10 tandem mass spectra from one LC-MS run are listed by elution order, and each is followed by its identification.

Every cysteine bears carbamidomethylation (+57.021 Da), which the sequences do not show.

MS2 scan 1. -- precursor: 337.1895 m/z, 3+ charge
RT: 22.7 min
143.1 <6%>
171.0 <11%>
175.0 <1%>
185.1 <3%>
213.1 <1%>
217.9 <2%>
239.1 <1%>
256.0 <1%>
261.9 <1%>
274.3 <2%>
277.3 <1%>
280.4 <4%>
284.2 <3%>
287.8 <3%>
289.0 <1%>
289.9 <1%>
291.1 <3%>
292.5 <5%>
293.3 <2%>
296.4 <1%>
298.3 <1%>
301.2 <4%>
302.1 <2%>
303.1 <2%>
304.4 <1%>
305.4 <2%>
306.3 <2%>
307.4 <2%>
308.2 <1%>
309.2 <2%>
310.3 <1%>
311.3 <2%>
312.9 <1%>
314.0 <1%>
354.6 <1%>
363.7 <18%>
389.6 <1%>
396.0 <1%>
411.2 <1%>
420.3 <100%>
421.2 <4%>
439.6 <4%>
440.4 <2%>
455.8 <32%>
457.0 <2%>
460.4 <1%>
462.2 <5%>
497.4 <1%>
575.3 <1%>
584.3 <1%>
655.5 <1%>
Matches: {"VALAASGHQR": "99%"}
Fragment annotation:
y5(2+)	292.5
y7(2+)	363.7
y8(2+)	420.3
y9(2+)	455.8
b2	171.0
b3	284.2
a2	143.1

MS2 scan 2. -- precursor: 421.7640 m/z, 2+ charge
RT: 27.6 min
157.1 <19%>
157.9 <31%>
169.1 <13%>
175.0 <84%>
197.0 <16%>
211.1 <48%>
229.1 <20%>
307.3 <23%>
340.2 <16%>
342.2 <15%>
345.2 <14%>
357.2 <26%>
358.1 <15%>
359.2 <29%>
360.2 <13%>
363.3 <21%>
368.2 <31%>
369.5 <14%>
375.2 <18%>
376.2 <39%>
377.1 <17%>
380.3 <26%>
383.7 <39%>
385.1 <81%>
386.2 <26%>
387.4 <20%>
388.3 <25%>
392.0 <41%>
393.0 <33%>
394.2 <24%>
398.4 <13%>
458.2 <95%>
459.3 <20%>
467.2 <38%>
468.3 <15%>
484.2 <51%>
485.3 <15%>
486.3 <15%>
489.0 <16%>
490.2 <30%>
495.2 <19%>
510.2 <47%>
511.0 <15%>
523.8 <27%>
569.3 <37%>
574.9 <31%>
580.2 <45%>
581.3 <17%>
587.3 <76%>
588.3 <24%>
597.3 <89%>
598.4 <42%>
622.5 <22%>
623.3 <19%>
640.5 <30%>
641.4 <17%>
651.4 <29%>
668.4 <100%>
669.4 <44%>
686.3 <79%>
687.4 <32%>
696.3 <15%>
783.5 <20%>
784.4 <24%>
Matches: {"RVEVLAR": "99%"}
Fragment annotation:
y1	175.0
y3	359.2
y4	458.2
y5	587.3
y6	686.3
b3	385.1
b4	484.2
b5	597.3
b6	668.4
y1-H2O	157.1
y2-NH3	229.1
y3-NH3	342.2
a3	357.2
b3 13C	386.2
y4 13C	459.3
b4 13C	485.3
y5 13C	588.3
b5 13C	598.4
b6 13C	669.4
y6 13C	687.4

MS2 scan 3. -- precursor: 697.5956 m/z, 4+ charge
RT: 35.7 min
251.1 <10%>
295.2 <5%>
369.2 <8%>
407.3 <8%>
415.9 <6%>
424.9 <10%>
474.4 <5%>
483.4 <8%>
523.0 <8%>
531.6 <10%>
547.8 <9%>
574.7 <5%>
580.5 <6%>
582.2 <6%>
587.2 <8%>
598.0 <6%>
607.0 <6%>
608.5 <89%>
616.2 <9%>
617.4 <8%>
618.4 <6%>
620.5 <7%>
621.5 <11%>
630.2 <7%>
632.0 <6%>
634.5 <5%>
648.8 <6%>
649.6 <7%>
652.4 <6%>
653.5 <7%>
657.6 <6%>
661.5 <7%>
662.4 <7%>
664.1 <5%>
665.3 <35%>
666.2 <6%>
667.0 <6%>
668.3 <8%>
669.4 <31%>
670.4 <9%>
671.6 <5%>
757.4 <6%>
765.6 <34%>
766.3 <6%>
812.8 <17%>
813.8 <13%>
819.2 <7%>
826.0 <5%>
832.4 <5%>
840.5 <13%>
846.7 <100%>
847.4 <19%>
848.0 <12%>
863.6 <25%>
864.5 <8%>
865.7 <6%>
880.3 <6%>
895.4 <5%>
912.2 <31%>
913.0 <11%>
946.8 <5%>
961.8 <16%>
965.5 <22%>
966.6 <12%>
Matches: {"LHTAGRDDVPPVPTTATYDTEQM(+15.99)KK": "99%"}
Fragment annotation:
y7	895.4
y13(2+)	765.6
y15(2+)	863.6
y16(2+)	912.2
y16(3+)	608.5
y17(2+)	961.8
y22(3+)	812.8
y23(3+)	846.7
b2	251.1
b9	965.5
b9(2+)	483.4
b13-H2O(2+)	669.4
b9 13C	966.6

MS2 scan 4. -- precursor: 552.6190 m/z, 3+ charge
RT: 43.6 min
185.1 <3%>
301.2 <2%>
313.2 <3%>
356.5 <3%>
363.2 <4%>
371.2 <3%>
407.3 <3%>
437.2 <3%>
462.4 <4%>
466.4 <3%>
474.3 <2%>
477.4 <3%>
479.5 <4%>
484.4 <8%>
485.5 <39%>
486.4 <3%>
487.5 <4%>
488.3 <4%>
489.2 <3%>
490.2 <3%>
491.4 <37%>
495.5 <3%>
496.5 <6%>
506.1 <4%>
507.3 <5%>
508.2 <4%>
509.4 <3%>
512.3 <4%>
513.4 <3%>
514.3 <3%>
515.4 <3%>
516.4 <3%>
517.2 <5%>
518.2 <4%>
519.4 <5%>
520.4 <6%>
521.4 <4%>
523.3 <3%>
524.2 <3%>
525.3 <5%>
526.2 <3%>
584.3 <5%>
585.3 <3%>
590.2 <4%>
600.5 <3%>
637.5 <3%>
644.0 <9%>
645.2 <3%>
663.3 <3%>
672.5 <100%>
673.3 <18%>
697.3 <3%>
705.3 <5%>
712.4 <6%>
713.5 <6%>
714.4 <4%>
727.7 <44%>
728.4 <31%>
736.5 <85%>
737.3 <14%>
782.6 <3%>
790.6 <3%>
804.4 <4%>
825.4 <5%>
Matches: {"ALQGSDCVISLHVEK": "99%"}
Fragment annotation:
y4	512.3
y6	712.4
y7	825.4
y11(2+)	644.0
y12(2+)	672.5
y13(2+)	736.5
y13(3+)	491.4
b2	185.1

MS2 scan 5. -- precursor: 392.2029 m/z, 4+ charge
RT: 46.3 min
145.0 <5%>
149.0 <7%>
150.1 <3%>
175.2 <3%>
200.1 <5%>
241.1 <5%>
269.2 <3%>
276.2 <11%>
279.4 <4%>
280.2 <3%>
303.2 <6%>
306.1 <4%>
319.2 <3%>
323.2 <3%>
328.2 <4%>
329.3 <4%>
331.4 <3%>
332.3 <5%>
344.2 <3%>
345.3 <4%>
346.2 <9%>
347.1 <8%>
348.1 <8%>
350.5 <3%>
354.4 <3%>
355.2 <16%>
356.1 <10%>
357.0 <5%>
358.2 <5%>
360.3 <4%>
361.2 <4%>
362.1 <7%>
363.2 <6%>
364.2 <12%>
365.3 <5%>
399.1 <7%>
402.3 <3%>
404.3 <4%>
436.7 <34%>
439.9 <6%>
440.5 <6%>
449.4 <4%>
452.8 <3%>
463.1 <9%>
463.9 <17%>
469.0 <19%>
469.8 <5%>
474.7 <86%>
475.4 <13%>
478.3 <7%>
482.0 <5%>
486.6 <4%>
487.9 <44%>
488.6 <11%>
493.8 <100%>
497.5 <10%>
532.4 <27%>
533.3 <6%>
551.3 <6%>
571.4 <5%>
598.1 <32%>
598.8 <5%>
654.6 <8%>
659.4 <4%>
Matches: {"SGNLMHFVEFTKR": "99%"}
Fragment annotation:
y1	175.2
y2	303.2
y3	404.3
y4	551.3
y4(2+)	276.2
y7(2+)	463.9
y8(2+)	532.4
y9(2+)	598.1
y10(2+)	654.6
y10(3+)	436.7
y11(3+)	474.7
y12(3+)	493.8
b2	145.0
b4-NH3 or y8(3+)	355.2

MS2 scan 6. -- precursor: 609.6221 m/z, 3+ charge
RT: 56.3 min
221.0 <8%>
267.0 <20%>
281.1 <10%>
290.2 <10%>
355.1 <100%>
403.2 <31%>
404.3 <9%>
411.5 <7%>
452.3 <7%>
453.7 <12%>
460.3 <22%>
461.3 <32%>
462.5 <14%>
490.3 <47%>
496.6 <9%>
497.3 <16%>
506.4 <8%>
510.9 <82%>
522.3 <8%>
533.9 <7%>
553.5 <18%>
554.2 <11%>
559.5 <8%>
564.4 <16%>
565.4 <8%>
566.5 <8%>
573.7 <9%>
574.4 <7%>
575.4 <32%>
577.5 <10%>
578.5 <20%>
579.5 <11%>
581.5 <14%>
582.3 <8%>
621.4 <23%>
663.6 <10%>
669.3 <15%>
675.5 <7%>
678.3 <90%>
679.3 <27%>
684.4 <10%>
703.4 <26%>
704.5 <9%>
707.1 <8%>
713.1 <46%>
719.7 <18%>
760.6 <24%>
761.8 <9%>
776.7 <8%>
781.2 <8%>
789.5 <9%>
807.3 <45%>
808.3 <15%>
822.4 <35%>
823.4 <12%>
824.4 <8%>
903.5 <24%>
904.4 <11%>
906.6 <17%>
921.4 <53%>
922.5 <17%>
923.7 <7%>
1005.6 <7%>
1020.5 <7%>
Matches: {"TM(+15.99)TTELEVVEGMSIDR": "99%"}
Fragment annotation:
y2	290.2
y3	403.2
y4	490.3
y5	621.4
y6	678.3
y7	807.3
y8(2+)	453.7
y9	1005.6
b7	822.4
b8	921.4
b8(2+)	461.3
b9	1020.5
b9(2+)	510.9
b10(2+)	575.4
b12(2+)	669.3
b13(2+)	713.1
y14-H2O(2+)	781.2
b8-H2O(2+)	452.3
b14-H2O(2+)	760.6
a2	221.0
y3 13C	404.3
y6 13C	679.3
y7 13C	808.3
b7 13C	823.4
b8 13C	922.5

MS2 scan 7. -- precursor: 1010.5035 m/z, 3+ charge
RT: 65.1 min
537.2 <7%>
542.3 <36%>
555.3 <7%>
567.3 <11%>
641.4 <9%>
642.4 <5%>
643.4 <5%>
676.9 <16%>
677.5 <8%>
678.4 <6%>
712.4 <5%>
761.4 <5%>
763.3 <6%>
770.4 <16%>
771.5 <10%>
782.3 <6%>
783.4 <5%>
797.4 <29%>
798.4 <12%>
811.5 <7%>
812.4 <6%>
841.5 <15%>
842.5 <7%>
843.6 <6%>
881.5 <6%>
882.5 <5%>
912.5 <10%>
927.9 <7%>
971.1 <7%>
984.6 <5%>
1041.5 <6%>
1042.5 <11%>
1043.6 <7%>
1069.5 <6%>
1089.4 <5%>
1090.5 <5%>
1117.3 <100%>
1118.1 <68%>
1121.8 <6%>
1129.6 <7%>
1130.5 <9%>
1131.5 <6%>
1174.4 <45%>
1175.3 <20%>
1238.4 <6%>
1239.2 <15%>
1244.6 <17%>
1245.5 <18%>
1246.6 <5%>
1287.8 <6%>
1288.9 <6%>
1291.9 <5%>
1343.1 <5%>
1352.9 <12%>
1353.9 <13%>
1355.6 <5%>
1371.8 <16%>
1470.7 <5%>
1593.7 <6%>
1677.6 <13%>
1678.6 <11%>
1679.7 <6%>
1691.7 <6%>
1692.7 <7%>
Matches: {"(+42.01)-STPQVQNPPVEDDEVPTLEAAEVPQVAK": "90%"}
Fragment annotation:
y5	542.3
y6	641.4
y7	770.4
y8	841.5
y9	912.5
y10	1041.5
y13	1352.9
y13(2+)	676.9
y21(2+)	1117.3
y22(2+)	1174.4
y23(2+)	1238.4
y24(2+)	1287.8
b5	555.3
b7	797.4
b10	1090.5
b15	1677.6
b21(2+)	1130.5
b23(2+)	1244.6
b5-H2O	537.2
y6 13C	642.4
y7 13C	771.5
b7 13C	798.4
y8 13C	842.5
b15 13C	1678.6

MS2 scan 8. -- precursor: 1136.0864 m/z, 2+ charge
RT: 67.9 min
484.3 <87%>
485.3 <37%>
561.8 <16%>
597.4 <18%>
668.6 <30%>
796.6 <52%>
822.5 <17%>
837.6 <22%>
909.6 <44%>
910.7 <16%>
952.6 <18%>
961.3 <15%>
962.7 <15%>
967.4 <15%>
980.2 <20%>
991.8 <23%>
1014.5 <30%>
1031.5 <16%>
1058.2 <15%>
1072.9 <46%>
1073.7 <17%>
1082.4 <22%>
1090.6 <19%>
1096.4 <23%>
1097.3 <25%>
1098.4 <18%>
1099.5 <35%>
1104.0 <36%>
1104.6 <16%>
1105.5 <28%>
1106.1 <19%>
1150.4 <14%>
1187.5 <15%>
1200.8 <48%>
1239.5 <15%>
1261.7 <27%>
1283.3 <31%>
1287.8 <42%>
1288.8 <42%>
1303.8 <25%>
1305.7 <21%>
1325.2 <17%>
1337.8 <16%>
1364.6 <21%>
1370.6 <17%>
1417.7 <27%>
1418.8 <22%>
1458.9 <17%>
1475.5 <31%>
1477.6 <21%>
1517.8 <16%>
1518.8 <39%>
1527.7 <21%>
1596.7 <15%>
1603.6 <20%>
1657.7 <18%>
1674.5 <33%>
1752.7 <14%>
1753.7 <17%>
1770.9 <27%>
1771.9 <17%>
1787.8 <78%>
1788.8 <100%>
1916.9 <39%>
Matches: {"FYNDTITESQYLQAIPVLR": "99%"}
Fragment annotation:
y4	484.3
y5	597.4
y6	668.6
y7	796.6
y8	909.6
y9	1072.9
y10	1200.8
y11	1287.8
y13	1517.8
b12	1475.5
b13	1603.6
b15	1787.8
b7-H2O	837.6
b8-NH3	967.4
b14-NH3	1657.7
b15-NH3	1770.9
y4 13C	485.3
y8 13C	910.7
y9 13C	1073.7
y11 13C	1288.8
b15-NH3 13C	1771.9
b15 13C	1788.8

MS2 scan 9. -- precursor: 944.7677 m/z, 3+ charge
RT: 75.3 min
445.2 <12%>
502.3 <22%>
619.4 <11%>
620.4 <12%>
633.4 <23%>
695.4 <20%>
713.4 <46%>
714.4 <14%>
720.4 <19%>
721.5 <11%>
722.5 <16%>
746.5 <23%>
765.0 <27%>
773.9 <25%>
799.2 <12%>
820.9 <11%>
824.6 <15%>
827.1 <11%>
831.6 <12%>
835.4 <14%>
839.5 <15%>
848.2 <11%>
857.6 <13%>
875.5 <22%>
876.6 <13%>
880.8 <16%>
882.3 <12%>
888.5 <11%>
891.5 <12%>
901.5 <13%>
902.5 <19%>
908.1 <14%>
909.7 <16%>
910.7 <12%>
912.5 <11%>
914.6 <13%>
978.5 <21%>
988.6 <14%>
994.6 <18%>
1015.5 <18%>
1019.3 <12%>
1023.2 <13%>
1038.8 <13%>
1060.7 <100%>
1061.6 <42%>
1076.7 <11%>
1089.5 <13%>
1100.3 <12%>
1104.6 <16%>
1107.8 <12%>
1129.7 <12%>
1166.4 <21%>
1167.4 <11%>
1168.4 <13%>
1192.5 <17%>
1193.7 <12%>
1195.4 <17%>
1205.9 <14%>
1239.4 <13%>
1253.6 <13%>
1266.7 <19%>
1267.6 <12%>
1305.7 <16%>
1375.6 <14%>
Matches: {"AVAGEADVPFFSCSGSDFIELMGGSGPK": "90%"}
Fragment annotation:
y5	445.2
y6	502.3
y7	633.4
y8	746.5
y9	875.5
y10	988.6
y20(2+)	1060.7
b8	713.4
b11	1104.6
b25(2+)	1266.7
b8 13C	714.4
y9 13C	876.6

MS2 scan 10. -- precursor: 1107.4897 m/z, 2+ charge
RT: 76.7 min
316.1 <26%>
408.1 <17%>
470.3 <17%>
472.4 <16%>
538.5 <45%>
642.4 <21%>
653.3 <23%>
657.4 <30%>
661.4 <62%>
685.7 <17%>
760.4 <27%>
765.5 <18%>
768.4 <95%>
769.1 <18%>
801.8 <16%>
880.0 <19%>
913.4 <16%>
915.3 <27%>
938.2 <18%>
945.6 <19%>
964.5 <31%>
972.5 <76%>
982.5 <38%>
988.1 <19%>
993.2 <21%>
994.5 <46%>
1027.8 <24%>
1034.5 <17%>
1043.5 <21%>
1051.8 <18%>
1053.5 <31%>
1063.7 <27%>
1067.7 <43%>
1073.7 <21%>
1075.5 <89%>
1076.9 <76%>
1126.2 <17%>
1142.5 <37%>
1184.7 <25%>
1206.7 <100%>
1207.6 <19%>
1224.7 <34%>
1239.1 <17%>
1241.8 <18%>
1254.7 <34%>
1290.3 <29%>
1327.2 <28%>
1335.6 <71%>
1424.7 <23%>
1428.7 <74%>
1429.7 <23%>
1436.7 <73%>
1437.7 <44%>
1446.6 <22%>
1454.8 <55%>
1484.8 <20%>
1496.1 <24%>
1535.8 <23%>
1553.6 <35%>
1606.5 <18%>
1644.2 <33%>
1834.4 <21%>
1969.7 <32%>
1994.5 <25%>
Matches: {"(-17.03)-QAYDEAVTELETLDDEAYR": "90%"}
Fragment annotation:
y4	538.5
y5	653.3
y6	768.4
y8	982.5
y10	1224.7
y12	1454.8
y13	1553.6
b6	661.4
b7	760.4
b13	1446.6
y13-H2O	1535.8
b9-H2O	972.5
b13-H2O	1428.7
b13-H2O 13C	1429.7

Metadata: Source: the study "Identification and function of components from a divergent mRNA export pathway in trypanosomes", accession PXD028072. organism=Trypanosoma cruzi Dm28c. The study looks for protein interactors of the mRNA export factors TcSub2 and TceIF4AIII in Trypanosoma cruzi, to find new parts of the trypanosome mRNA maturation and export machinery. Each bait purification is paired with a wild-type control purification. Experimental condition: strain: Dm28c; genotype: wild type. Proteins were proteolysed with trypsin. Note that the instrument was LTQ Orbitrap XL ETD. Fragment masses are of low resolution, good to about 0.5 m/z.